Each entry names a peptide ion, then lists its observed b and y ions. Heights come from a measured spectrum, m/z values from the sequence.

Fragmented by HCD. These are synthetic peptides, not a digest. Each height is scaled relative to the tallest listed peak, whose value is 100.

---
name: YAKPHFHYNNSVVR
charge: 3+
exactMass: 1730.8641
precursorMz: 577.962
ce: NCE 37
masses: [175.119, 274.187, 373.256, 441.224, 460.288, 494.752, 568.286, 574.331, 597.314, 636.815, 685.342, 688.374, 744.383, 749.389, 784.908, 851.437, 881.442, 988.496, 1135.564, 1272.623, 1369.676]
heights: [53, 9, 6, 4, 16, 25, 19, 29, 4, 47, 56, 60, 7, 7, 4, 100, 3, 100, 79, 9, 6]
ann: ["y1", "y2", "y3", "b7^2", "y4", "y8^2", "y9^2", "y5", "b5", "y10^2", "y11^2", "y6", "b6", "y12^2", "y13^2", "y7", "b7", "y8", "y9", "y10", "y11"]

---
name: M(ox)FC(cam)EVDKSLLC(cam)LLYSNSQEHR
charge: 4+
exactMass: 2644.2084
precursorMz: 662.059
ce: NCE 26
masses: [175.119, 295.111, 312.178, 328.659, 429.197, 441.220, 455.142, 469.554, 507.207, 510.728, 563.749, 567.270, 569.279, 584.184, 616.653, 620.291, 623.812, 654.995, 656.311, 683.253, 688.018, 700.306, 703.828, 731.032, 756.848, 760.370, 770.354, 784.375, 798.280, 813.390, 816.912, 833.398, 857.386, 860.428, 894.922, 924.475, 1020.449, 1133.533, 1239.575]
heights: [16, 20, 8, 4, 16, 8, 8, 8, 8, 28, 8, 44, 8, 8, 8, 8, 24, 8, 8, 8, 24, 16, 60, 32, 20, 64, 12, 100, 8, 12, 8, 32, 32, 24, 8, 4, 24, 8, 8]
ann: ["y1", "b2", "y2", "y5^2", "y7^2", "y3", "b3", "y11^3", "b8^2", "y8^2", "b9^2", "y9^2", "y4", "b4", "y15^3", "b10^2", "y10^2", "y16^3", "y5", "b5", "y17^3", "b11^2", "y11^2", "y18^3", "b12^2", "y12^2", "y6", "y19^3", "b6", "b13^2", "y13^2", "y20^3", "y7", "y14^2", "b14^2", "y15^2", "y8", "y9", "b10"]

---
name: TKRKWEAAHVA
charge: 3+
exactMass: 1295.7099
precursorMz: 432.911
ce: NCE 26
masses: [189.123, 350.716, 415.238, 468.257, 486.275, 514.346, 534.291, 554.804, 597.299, 598.338, 604.338, 971.542]
heights: [8, 2, 2, 2, 5, 2, 3, 100, 2, 1, 1, 2]
ann: ["y2", "b5^2", "b6^2", "y5", "b8^2", "b4", "y9^2", "b9^2", "y6", "y10^2", "b10^2", "b8"]

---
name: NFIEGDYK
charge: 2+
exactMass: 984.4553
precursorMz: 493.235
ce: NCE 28
masses: [147.113, 262.119, 310.176, 362.679, 375.203, 425.203, 436.213, 482.225, 611.267, 724.351, 871.420]
heights: [8, 51, 59, 4, 20, 3, 4, 30, 76, 100, 6]
ann: ["y1", "b2", "y2", "y6^2", "b3", "y3", "y7^2", "y4", "y5", "y6", "y7"]

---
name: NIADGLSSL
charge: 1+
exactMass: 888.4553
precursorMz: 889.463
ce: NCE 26
masses: [219.134, 228.134, 299.171, 306.166, 414.198, 419.250, 471.220, 476.271, 584.304, 591.298, 662.336, 671.336, 758.368, 775.420]
heights: [5, 35, 22, 18, 19, 5, 56, 10, 100, 27, 47, 50, 18, 4]
ann: ["y2", "b2", "b3", "y3", "b4", "y4", "b5", "y5", "b6", "y6", "y7", "b7", "b8", "y8"]

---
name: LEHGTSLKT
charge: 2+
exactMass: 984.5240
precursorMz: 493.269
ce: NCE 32
masses: [120.066, 243.134, 248.160, 372.206, 380.193, 433.740, 436.727, 437.214, 448.277, 538.262, 549.324, 606.346, 625.294, 738.378, 743.405, 866.473, 872.447]
heights: [37, 20, 53, 100, 53, 11, 19, 20, 7, 28, 7, 42, 69, 58, 56, 7, 8]
ann: ["y1", "b2", "y2", "y7^2", "b3", "b8^2", "y8^2", "b4", "y4", "b5", "y5", "y6", "b6", "b7", "y7", "b8", "y8"]

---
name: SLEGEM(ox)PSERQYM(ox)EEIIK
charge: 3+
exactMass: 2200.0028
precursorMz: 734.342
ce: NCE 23
masses: [147.113, 201.123, 330.166, 387.187, 516.230, 613.316, 663.265, 677.837, 721.353, 769.880, 843.397, 907.919, 936.429, 1000.951]
heights: [1, 27, 6, 1, 1, 1, 2, 2, 1, 39, 17, 8, 60, 100]
ann: ["y1", "b2", "b3", "b4", "b5", "y9^2", "b6", "y10^2", "y11^2", "y12^2", "y13^2", "y14^2", "y15^2", "y16^2"]